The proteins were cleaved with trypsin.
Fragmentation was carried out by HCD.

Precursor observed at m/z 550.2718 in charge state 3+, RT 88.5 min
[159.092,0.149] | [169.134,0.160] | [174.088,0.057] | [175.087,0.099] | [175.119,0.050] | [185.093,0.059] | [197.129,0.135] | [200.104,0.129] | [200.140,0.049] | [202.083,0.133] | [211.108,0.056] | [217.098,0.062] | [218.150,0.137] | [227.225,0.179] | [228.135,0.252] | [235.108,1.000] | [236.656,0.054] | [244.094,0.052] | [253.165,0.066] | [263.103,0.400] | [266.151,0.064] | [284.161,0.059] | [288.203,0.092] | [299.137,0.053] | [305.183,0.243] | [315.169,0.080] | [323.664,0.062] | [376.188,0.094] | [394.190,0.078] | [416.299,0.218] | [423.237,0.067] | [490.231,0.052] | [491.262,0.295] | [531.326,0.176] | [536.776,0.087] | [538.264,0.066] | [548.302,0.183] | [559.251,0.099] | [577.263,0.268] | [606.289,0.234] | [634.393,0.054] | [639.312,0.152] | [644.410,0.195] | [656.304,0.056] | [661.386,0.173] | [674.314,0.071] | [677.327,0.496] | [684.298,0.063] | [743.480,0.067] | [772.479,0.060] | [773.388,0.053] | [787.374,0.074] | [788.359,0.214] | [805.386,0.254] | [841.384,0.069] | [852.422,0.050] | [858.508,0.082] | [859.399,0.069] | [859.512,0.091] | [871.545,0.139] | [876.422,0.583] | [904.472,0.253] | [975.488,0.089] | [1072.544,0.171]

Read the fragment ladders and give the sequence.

Since the precursor at m/z 550.2718 has charge 3+, its neutral mass is 1647.794 Da.

Reading from the C-terminal end, the y series starts at water plus a proton (19.018):
y2 218.150: +199.132 = perhaps A + K (order unknown)
y3 305.183: +87.033 = S
y4 491.262: +186.079 = W
y5 606.289: +115.027 = D
y6 677.327: +71.038 = A
y7 805.386: +128.059 = Q
y8 876.422: +71.036 = A
y9 975.488: +99.066 = V
y10 1072.544: +97.056 = P
Last y -> MH+ (whole peptide): 576.26 = unidentified residues

The b series goes from the N-terminus, and its starting value is a proton (1.007):
b2 263.103: +262.096 = perhaps D + F, or M + M (order unknown)
b3 376.188: +113.085 = L/I
b4 490.231: +114.043 = N
b5 577.263: +87.032 = S
b6 674.314: +97.051 = P
b7 773.388: +99.074 = V

From these steps alone: <gap 262.096>LNSPVAQADWS<gap 199.132>. L is written for L/I.

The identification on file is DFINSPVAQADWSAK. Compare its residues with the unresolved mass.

DF accounts for the 262.096 gap (calc. 262.095).
AK accounts for the 199.132 gap (calc. 199.132).
Whole peptide: calculated 1647.789 Da, measured 1647.794.

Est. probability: 99%
Peak annotations:
* 159.092 = imm. W
* 169.134 = PV-CO internal
* 174.088 = NS-CO internal
* 185.093 = SP internal
* 197.129 = PV internal
* 200.104 = AQ internal
* 200.140 = y2-H2O+
* 202.083 = NS internal
* 218.150 = y2+
* 228.135 = IN internal
* 235.108 = a2+
* 263.103 = b2+
* 266.151 = SPV-H2O internal
* 284.161 = SPV internal
* 299.137 = NSP internal
* 305.183 = y3+
* 315.169 = INS internal
* 376.188 = b3+
* 394.190 = y7-H2O++
* 490.231 = b4+
* 491.262 = y4+
* 536.776 = y10++
* 559.251 = b5-H2O+
* 577.263 = b5+
* 606.289 = y5+
* 656.304 = b6-H2O+
* 674.314 = b6+
* 677.327 = y6+
* 773.388 = b7+
* 787.374 = y7-H2O+
* 788.359 = y7-NH3+
* 805.386 = y7+
* 859.399 = y8-NH3+
* 876.422 = y8+
* 975.488 = y9+
* 1072.544 = y10+
Another precursor seems to contribute: IRFMLQDVLDLRK [z=3] - y3+ 416.299, y4+ 531.326, b4+ 548.302, y5+ 644.410, b5+ 661.386, y6+ 743.480, y7+ 858.508, b7+ 904.472